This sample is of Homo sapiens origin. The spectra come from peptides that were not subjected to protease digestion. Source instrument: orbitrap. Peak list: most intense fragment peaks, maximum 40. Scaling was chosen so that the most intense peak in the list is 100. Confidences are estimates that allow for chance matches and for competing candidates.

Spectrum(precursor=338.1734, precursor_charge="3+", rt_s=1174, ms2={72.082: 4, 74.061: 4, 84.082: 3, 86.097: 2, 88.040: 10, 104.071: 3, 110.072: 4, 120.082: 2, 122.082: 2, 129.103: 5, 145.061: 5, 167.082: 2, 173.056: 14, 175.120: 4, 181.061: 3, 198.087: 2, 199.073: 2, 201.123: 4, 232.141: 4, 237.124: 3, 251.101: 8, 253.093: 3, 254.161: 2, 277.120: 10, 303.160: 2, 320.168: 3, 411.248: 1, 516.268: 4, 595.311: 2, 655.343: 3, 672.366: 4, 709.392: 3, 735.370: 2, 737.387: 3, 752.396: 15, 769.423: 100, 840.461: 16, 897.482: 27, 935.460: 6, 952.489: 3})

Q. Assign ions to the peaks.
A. 175.120 y1 +R, 232.141 y2 +G, 516.268 y4 +FH, 672.366 y5 +R, 769.423 y6 +P, 840.461 y7 +A, 897.482 y8 +G, 173.056 b2 +DG, 655.343 y5-NH3, 752.396 y6-NH3, 88.040 a1, 145.061 a2, 254.161 int(PR), 595.311 int(PRFHG), 110.072 Imm-H, 120.082 Imm-F

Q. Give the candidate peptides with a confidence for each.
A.
1) DGAPRFHGR, 99%